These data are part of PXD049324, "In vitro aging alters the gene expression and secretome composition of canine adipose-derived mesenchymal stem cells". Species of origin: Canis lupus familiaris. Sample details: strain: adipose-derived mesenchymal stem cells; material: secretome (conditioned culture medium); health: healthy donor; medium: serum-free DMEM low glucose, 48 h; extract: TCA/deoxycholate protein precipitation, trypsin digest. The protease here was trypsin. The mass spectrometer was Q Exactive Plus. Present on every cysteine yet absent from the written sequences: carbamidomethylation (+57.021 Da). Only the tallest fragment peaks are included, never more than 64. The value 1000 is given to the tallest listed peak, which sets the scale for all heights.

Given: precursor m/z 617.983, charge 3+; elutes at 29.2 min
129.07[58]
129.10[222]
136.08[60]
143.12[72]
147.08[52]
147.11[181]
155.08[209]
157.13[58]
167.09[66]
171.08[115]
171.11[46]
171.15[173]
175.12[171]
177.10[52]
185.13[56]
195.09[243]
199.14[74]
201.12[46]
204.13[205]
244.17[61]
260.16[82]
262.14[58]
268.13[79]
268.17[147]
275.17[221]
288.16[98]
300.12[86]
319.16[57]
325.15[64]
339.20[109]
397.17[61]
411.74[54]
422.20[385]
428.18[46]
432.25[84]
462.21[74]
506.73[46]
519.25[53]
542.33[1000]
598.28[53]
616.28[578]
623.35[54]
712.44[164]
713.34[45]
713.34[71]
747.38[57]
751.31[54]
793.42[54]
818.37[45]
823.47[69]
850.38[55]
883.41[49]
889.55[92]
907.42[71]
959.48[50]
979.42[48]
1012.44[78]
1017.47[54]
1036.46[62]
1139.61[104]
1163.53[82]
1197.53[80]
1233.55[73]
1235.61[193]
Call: GHP(ox)GPPGPP(ox)GEQGLPGLAGK
Estimated confidence: tentative
Close rivals: GHPGPP(ox)GPP(ox)GEQGLPGLAGK - speculative
Localization is not certain.
Observed mass: 1850.927 Da
Explained peaks under the best match:
129.07	internal AG
129.10	y1-H2O
143.12	internal GL-CO
147.11	y1
155.08	internal GP
157.13	internal LA-CO
167.09	a2
171.08	internal P(ox)G
171.11	internal GL
185.13	internal LA
195.09	b2
204.13	y2
268.13	internal P(ox)GP
268.17	internal GLP
275.17	y3
300.12	internal P(ox)GE
325.15	internal GPP(ox)G
339.20	internal PGLA
397.17	internal PP(ox)GE
422.20	internal P(ox)GPPG
428.18	internal P(ox)GEQ
462.21	b5
506.73	b11^2+
542.33	y6
598.28	internal P(ox)GEQGL
616.28	b7
712.44	y8
713.34	b8
823.47	y9-NH3
883.41	b10
1012.44	b11
1139.61	y12
1197.53	b13